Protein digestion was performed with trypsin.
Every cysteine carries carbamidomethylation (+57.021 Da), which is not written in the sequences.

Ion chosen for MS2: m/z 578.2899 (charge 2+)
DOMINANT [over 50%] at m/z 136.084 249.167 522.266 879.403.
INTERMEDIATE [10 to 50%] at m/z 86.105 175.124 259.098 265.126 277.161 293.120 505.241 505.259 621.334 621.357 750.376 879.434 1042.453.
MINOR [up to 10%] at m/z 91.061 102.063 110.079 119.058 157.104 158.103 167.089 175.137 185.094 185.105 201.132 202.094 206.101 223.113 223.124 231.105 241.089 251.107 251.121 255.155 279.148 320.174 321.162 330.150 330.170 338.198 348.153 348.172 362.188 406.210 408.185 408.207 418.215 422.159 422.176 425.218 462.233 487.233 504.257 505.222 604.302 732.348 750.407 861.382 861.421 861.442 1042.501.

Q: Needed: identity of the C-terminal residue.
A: Arginine [R].

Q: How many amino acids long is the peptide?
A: The peptide has 9 residues.

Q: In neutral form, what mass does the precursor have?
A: 1154.565 Da [(m/z − 1.00728) × 2].

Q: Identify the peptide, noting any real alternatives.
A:
#1 LYEEVPSYR	0.99

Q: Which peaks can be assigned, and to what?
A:
* 320.17 = y2-H2O
* 321.16 = y2-NH3
* 408.19 = y3-NH3
* 422.16 = internal-YEE
* 425.22 = y3
* 504.26 = y4-H2O
* 505.24 = y4-NH3
* 522.27 = y4
* 604.30 = y5-NH3
* 621.33 = y5
* 750.38 = y6
* 861.42 = y7-H2O
* 879.43 = y7
* 1042.50 = y8